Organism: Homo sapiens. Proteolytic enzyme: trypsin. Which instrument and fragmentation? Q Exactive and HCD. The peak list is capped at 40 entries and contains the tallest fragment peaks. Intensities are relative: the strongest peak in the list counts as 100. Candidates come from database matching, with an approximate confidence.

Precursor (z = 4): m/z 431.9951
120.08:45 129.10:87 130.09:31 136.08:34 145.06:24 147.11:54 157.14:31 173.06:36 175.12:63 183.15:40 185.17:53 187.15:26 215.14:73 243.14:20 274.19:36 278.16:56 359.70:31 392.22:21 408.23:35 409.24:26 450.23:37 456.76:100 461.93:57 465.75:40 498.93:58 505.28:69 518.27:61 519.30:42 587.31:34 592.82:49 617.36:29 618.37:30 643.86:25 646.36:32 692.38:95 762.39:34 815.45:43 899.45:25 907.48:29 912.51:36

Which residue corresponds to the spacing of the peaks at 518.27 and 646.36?
With a residue mass of 128.09, lysine (K) matches the gap of 128.09.

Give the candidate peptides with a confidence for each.
VIEPLKDFHKDEVR
Conf.: 99%
Competing matches: nothing close

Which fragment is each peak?
- y1, 175.12
- y2, 274.19
- y4, 518.27
- y5, 646.36
- y6++, 392.22
- y7++, 465.75
- y9++, 587.31
- y10++, 643.86
- y11++, 692.38
- y11+++, 461.93
- a2, 185.17
- Imm-F, 120.08